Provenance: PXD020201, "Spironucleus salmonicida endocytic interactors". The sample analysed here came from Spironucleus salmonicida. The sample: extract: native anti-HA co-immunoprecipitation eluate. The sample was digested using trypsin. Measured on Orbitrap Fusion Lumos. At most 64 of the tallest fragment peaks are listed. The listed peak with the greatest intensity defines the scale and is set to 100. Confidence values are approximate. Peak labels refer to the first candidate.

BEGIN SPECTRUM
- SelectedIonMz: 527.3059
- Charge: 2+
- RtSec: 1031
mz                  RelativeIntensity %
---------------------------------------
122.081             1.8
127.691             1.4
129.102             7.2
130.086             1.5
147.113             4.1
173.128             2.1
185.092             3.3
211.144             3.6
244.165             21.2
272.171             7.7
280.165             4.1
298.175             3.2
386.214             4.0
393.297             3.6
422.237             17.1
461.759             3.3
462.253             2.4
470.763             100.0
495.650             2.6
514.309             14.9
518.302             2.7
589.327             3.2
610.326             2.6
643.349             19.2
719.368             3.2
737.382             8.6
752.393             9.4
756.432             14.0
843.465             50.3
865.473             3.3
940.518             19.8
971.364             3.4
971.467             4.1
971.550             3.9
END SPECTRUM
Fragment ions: 272.17 -> y2 +PR | 386.21 -> y3 +N | 514.31 -> y4 +K | 643.35 -> y5 +E | 756.43 -> y6 +L | 843.47 -> y7 +S | 422.24 -> y7^2 | 940.52 -> y8 +P | 470.76 -> y8^2 | 211.14 -> b2 +IP | 298.18 -> b3 +S | 461.76 -> y8-18^2 | 462.25 -> y8-17^2 | 280.17 -> b3-18 | 518.30 -> parent-18^2 | 185.09 -> PS internal
Top hit: IPSLEKNPR, 99%
PTMs: none
Explained intensity: 76%
Bonds covered: 7 of 8
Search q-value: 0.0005
Measured neutral mass: 1052.597 Da